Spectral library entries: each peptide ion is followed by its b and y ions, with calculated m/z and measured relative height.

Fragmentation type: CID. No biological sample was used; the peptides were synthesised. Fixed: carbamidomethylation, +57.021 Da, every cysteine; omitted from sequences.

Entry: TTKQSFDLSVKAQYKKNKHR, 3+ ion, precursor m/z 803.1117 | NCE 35
230.132 = 1% = b4++,
273.648 = 1% = b5++,
312.178 = 4% = y2,
331.198 = 3% = b3,
347.182 = 1% = b6++,
404.695 = 1% = b7++,
405.756 = 1% = y6++,
440.273 = 1% = y3,
459.256 = 11% = b4,
461.237 = 2% = b8++,
487.288 = 1% = y7++,
546.288 = 3% = b5,
551.317 = 1% = y8++,
554.288 = 5% = b10++,
554.316 = 5% = y4,
586.836 = 7% = y9++,
618.335 = 1% = b11++,
650.883 = 5% = y10++,
682.411 = 9% = y5,
693.357 = 5% = b6,
700.418 = 5% = y11++,
743.934 = 9% = y12++,
808.384 = 1% = b7,
810.506 = 4% = y6,
857.989 = 21% = y14++,
863.462 = 5% = b15++,
921.468 = 1% = b8,
927.510 = 4% = b16++,
931.523 = 31% = y15++,
973.569 = 7% = y7,
975.039 = 100% = y16++,
984.531 = 8% = b17++,
1008.500 = 1% = b9,
1039.069 = 80% = y17++,
1048.579 = 14% = b18++,
1101.628 = 4% = y8,
1103.116 = 28% = y18++,
1117.108 = 5% = b19++,
1153.640 = 1% = y19++,
1172.665 = 6% = y9,
1235.663 = 1% = b11,
1300.760 = 1% = y10,
1306.700 = 1% = b12,
1399.828 = 1% = y11,
1486.860 = 1% = y12,
1597.822 = 1% = b14,
1599.944 = 1% = y13

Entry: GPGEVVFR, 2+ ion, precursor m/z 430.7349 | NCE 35
155.081 = 7% = b2,
175.119 = 3% = y1,
212.103 = 5% = b3,
322.187 = 16% = y2,
325.187 = 1% = y5++,
341.146 = 29% = b4,
353.698 = 1% = y6++,
402.224 = 18% = y7++,
421.256 = 100% = y3,
440.214 = 7% = b5,
520.324 = 63% = y4,
539.282 = 7% = b6,
649.367 = 6% = y5,
686.351 = 3% = b7,
706.388 = 26% = y6,
803.441 = 1% = y7

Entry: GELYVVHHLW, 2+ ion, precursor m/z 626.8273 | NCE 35
187.071 = 5% = b2,
205.097 = 15% = y1,
300.155 = 25% = b3,
318.181 = 15% = y2,
346.187 = 1% = y5++,
455.240 = 34% = y3,
463.219 = 16% = b4,
468.240 = 25% = b8++,
477.253 = 28% = y7++,
524.782 = 89% = b9++,
533.795 = 100% = y8++,
562.287 = 23% = b5,
592.299 = 56% = y4,
598.317 = 48% = y9++,
661.356 = 14% = b6,
691.367 = 61% = y5,
790.436 = 58% = y6,
798.414 = 20% = b7,
935.473 = 40% = b8,
953.499 = 34% = y7,
1048.557 = 30% = b9,
1066.583 = 9% = y8

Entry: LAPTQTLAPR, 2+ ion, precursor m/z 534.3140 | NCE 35
175.119 = 1% = y1,
185.128 = 1% = b2,
272.172 = 5% = y2,
282.181 = 1% = b3,
343.203 = 8% = y6++,
343.209 = 8% = y3,
383.229 = 1% = b4,
442.253 = 100% = y8++,
456.293 = 1% = y4,
477.772 = 2% = y9++,
511.287 = 1% = b5,
557.341 = 2% = y5,
612.335 = 1% = b6,
685.399 = 1% = y6,
725.419 = 6% = b7,
786.447 = 1% = y7,
796.456 = 5% = b8,
883.500 = 6% = y8,
893.509 = 1% = b9,
954.537 = 1% = y9

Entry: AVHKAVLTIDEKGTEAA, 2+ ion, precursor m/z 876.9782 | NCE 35
290.135 = 4% = y3,
308.172 = 7% = b3,
391.182 = 1% = y4,
410.688 = 1% = y8++,
410.756 = 1% = b8++,
436.267 = 8% = b4,
448.204 = 2% = y5,
467.230 = 1% = y9++,
467.298 = 1% = b9++,
507.304 = 7% = b5,
524.811 = 1% = b10++,
574.296 = 1% = y11++,
576.299 = 9% = y6,
589.332 = 2% = b11++,
606.372 = 20% = b6,
653.380 = 3% = b12++,
659.348 = 2% = y13++,
705.341 = 20% = y7,
719.456 = 26% = b7,
723.396 = 9% = y14++,
732.414 = 13% = b14++,
791.925 = 26% = y15++,
796.936 = 45% = b15++,
820.368 = 33% = y8,
820.504 = 33% = b8,
832.454 = 100% = b16++,
841.460 = 14% = y16++,
933.452 = 33% = y9,
933.588 = 33% = b9,
1034.500 = 22% = y10,
1048.615 = 18% = b10,
1147.584 = 24% = y11,
1177.658 = 13% = b11,
1246.652 = 12% = y12,
1305.753 = 6% = b12,
1317.690 = 20% = y13,
1362.774 = 2% = b13,
1445.785 = 7% = y14,
1463.822 = 1% = b14,
1582.844 = 1% = y15,
1592.864 = 1% = b15

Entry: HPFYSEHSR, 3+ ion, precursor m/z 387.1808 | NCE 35
131.579 = 1% = y2++,
175.119 = 1% = y1,
200.109 = 6% = y3++,
235.119 = 5% = b2,
262.151 = 6% = y2,
264.630 = 1% = y4++,
273.129 = 1% = b4++,
308.146 = 1% = y5++,
381.166 = 100% = b6++,
389.678 = 1% = y6++,
399.210 = 8% = y3,
449.696 = 3% = b7++,
463.212 = 11% = y7++,
511.738 = 95% = y8++,
528.253 = 3% = y4,
545.251 = 2% = b4,
615.284 = 4% = y5,
632.283 = 1% = b5,
761.325 = 3% = b6,
778.348 = 6% = y6,
925.416 = 1% = y7